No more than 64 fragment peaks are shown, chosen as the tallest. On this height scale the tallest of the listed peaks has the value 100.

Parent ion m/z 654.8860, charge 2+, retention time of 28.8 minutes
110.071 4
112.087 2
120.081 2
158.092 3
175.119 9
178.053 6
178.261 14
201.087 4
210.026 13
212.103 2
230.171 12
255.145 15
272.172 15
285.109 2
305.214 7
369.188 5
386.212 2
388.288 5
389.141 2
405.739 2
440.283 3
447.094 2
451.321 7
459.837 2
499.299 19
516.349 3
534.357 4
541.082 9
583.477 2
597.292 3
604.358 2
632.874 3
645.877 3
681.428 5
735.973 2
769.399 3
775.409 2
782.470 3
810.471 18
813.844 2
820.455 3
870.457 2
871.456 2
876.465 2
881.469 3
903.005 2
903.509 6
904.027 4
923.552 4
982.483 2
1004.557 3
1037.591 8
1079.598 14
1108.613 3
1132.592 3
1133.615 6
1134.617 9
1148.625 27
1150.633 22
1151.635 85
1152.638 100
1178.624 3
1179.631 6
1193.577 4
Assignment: K[+304.2071]TFEINPR, 85%; [+304.2071]-KTFEINPR, 10%
Elemental formula: C53[13C]7H98N14[15N]2O16
Theoretical neutral mass: 1307.7522 Da
Precursor error: +4.0 ppm
Intensity explained: 25%
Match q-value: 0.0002
Source protein: Endoplasmin (Hsp90b1, P08113)
Residues: 683-690
Order not shown by the fragments: none
Fragment annotation, assuming the first:
499.299,y4
810.471,b4
255.145,y2-NH3
272.172,y2
175.119,y1
1037.591,b6
305.214,cleaved tag
369.188,y3-NH3
681.428,b3
923.552,b5
534.357,b2
782.470,a4
158.092,y1-NH3
645.877,p-H2O²⁺
516.349,b2-H2O
386.212,y3
120.081,imm(F)
405.739,b4²⁺
876.465,y7
775.409,y6
112.087,imm(R-NH3)

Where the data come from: Sample species: Mus musculus. Sample conditions: material: heart. For digestion, trypsin was used. Instrument: Orbitrap Fusion Lumos (fragmentation by HCD).